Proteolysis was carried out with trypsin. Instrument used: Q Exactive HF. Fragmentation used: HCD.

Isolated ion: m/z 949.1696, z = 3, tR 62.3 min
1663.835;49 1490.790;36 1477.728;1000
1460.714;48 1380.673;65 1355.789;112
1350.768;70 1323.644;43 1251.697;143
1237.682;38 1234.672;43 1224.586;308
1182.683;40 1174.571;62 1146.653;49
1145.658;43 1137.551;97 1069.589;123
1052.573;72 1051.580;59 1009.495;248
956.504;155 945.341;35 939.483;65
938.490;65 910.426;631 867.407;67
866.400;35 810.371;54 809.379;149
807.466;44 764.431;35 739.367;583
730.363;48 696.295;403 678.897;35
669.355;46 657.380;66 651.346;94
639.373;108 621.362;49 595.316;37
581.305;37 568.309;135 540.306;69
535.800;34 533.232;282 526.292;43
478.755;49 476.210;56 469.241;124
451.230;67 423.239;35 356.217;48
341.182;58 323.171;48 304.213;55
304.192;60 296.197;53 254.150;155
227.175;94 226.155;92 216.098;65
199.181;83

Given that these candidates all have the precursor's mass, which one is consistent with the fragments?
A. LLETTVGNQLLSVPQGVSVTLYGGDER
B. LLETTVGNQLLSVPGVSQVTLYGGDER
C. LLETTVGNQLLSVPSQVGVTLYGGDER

Candidate B. Series b and y, matched ions: 16 for A, 19 for B and 16 for C.

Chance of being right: 99%
Interpreted peaks: y4 476.210, y5 533.232, y6 696.295, y7 809.379, y8 910.426, y9 1009.495, y10 1137.551, y11 1224.586, y12 1323.644, y13 1380.673, y14 1477.728, y14^2+ 739.367, y16 1663.835, b2 227.175, b3 356.217, b6 657.380, b9 956.504, b10 1069.589, b11 1182.683, y14-NH3 1460.714, y14-H2O^2+ 730.363, b5-H2O 540.306, b6-H2O 639.373, b9-H2O 938.490, b9-NH3 939.483, b10-H2O 1051.580, b12-H2O 1251.697, b13-H2O 1350.768, a2 199.181, int. SQ 216.098, int. VPG 254.150, int. SVPG 341.182, int. PGVSQ 469.241, int. PGVSQV 568.309